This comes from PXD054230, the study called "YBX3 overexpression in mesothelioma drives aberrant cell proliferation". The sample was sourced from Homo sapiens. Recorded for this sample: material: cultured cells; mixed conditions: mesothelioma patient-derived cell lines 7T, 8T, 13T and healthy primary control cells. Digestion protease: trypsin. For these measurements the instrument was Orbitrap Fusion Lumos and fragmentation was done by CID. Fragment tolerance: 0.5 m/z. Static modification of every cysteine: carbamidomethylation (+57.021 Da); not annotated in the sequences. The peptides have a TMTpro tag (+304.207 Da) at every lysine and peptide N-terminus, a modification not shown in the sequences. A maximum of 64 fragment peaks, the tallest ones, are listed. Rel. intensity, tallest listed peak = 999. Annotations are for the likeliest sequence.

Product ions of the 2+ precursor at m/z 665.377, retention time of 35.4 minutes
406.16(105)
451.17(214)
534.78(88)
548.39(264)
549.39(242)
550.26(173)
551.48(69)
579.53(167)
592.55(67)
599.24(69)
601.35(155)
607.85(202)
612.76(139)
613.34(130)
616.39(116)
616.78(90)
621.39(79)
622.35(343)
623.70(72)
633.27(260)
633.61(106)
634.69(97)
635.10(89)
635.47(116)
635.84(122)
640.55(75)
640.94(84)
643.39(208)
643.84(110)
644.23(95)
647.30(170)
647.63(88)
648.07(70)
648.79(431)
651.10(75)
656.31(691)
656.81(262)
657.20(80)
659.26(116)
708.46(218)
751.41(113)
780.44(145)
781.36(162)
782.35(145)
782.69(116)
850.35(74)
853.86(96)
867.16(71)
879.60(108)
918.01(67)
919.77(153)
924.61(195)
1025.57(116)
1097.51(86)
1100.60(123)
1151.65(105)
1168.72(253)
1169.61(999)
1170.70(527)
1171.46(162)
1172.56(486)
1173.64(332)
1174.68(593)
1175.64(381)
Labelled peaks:
406.16 b(1)
451.17 y(1)
579.53 y(3)
622.35 b(3)
656.31 prec-H2O^2
708.46 y(4)
751.41 b(4)
879.60 b(6)
924.61 y(6)
Candidate sequences:
#1 TTDEGAK [fair, 80%]
Observed mass: 1328.739 Da